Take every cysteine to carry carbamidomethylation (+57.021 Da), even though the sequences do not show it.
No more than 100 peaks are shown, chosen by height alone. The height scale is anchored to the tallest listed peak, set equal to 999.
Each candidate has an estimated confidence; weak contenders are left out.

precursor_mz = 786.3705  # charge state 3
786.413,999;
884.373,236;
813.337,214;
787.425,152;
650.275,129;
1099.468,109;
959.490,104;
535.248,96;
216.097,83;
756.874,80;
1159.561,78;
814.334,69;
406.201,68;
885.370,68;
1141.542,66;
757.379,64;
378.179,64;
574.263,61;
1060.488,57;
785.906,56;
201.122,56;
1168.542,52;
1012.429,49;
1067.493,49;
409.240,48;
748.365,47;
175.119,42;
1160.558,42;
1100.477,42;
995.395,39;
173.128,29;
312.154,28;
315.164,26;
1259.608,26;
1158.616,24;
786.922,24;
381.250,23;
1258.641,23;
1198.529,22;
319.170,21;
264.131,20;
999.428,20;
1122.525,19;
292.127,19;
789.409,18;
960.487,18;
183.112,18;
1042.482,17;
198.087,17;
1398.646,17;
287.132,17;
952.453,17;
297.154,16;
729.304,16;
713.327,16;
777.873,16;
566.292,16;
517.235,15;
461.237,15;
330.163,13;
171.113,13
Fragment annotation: 173.128 a2 | 175.119 y1 | 183.112 b2-H2O | 198.087 int. SQ-H2O | 201.122 b2 | 216.097 int. SQ | 287.132 int. SQA | 297.154 int. VSQ-H2O | 312.154 b3-H2O | 315.164 int. VSQ | 319.170 y3 | 330.163 b3 | 406.201 y4 | 517.235 y5-H2O | 535.248 y5 | 650.275 y6 | 813.337 y7 | 814.334 y7 M+1 | 884.373 y8 | 885.370 y8 M+1 | 995.395 y9-NH3 | 1012.429 y9 | 1042.482 b9-H2O | 1060.488 b9 | 1099.468 y10 | 1100.477 y10 M+1 | 1122.525 y20 2+ | 1141.542 b10-H2O | 1159.561 b10 | 1160.558 b10 M+1 | 1198.529 y11 | 1258.641 b11 | 1398.646 y13
Rank 1: ISEVYEHTTVVSQAYDESGSR (prob. 99%)
Mods: none | Formula: C100H153N27O39 | Precursor error: +3.3 ppm | Bond coverage: 15 of 20 | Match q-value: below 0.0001
Another precursor seems to contribute: QYLTDYSLQQGEK/2 at m/z 786.88, with 292.127 b2 | 461.237 y4 | 789.409 y7 | 1067.493 y9 | 1168.542 y10

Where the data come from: The origin of the sample is Myxococcus xanthus DK 1622. Recorded for this sample: strain: DK1622 derivative. The peptides result from digestion with trypsin. Spectra were acquired on Q Exactive.